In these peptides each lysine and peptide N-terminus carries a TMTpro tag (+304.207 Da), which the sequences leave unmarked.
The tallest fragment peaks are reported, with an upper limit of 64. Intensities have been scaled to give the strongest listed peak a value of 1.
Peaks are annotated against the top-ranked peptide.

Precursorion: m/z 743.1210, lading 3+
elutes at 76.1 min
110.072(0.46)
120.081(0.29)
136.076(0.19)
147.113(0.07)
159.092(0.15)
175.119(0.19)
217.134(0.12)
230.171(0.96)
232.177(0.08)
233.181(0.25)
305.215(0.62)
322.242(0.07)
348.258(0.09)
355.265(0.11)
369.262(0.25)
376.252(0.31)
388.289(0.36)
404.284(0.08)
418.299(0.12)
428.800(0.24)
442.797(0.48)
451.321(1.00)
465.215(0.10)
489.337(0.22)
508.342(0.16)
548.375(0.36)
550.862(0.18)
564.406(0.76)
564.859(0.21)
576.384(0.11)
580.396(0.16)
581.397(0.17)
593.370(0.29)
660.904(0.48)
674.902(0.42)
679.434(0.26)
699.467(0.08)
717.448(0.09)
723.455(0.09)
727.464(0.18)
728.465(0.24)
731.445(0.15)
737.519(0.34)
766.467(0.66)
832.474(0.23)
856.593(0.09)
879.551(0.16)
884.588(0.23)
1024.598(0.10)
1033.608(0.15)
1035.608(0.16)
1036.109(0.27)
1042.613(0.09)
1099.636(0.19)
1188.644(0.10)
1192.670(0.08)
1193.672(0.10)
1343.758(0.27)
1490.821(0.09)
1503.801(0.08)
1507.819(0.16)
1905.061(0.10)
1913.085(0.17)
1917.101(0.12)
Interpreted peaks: 451.321 -> y1 +K, 564.406 -> y2 +L, 679.434 -> y3 +D, 766.467 -> y4 +S, 879.551 -> y5 +I, 1042.613 -> y6 +Y, 1099.636 -> y7 +G, 1343.758 -> y9 +PF, 1490.821 -> y10 +F, 737.519 -> b1 +K, 369.262 -> b1++, 884.588 -> b2 +F, 442.797 -> b2++, 564.859 -> b4++ +PF, 593.370 -> b5++ +G, 674.902 -> b6++ +Y, 731.445 -> b7++ +I, 832.474 -> b9++ +SD, 1024.598 -> y6-H2O, 856.593 -> a2, 465.215 -> internal-PFGY, 120.081 -> imm. F, 136.076 -> imm. Y, 305.215 -> tag ion
Candidate peptides:
1) KFPFGYISDLK (near certain, 99%)
Modified residues: only the fixed ones; Mass error: +8.0 ppm; Share of listed intensity explained: 49%; Bonds covered: 9 of 10; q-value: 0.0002; Measured neutral mass: 2226.341 Da

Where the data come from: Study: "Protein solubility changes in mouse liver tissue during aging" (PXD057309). Organism: Mus musculus. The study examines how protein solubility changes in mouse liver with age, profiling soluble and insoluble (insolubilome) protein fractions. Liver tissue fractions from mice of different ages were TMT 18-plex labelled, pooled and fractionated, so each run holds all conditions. The proteins had been digested by trypsin. The peptide ions were fragmented by HCD; the mass spectrometer was Orbitrap Exploris 480.